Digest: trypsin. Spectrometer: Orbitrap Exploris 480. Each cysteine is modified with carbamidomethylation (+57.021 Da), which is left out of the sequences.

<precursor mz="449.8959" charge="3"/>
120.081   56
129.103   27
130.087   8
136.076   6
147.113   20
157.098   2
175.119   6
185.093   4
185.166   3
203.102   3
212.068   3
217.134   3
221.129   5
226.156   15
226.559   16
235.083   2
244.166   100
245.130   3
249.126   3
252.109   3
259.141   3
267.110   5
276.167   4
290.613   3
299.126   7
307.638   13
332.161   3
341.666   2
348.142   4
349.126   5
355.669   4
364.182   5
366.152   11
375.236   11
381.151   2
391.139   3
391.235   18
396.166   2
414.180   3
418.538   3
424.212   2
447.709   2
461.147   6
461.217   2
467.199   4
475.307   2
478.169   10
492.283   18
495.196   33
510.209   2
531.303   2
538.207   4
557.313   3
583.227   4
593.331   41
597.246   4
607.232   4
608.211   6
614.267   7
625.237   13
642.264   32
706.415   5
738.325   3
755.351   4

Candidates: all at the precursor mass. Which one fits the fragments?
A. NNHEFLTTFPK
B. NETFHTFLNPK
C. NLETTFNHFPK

A, i.e. NNHEFLTTFPK.

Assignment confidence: 99%
Marked peaks: y1 +K at 147.113; y2 +P at 244.166; y3 +F at 391.235; y4 +T at 492.283; y5 +T at 593.331; y6 +L at 706.415; b3 +NNH at 366.152; b4 +E at 495.196; b5 +F at 642.264; b6 +L at 755.351; y1-H2O at 129.103; y1-NH3 at 130.087; y2-H2O at 226.156; b2-NH3 at 212.068; b3-H2O at 348.142; b3-NH3 at 349.126; b4-NH3 at 478.169; b5-NH3 at 625.237; b6-NH3 at 738.325; a4 at 467.199; a5 at 614.267; internal-TT-H2O at 185.093; internal-TT at 203.102; internal-FP-CO at 217.134; internal-TF-CO at 221.129; internal-FP at 245.130; internal-TF at 249.126; internal-NH at 252.109; internal-HE at 267.110; internal-NHE at 381.151; internal-HEF-H2O at 396.166; internal-HEF at 414.180; imm F at 120.081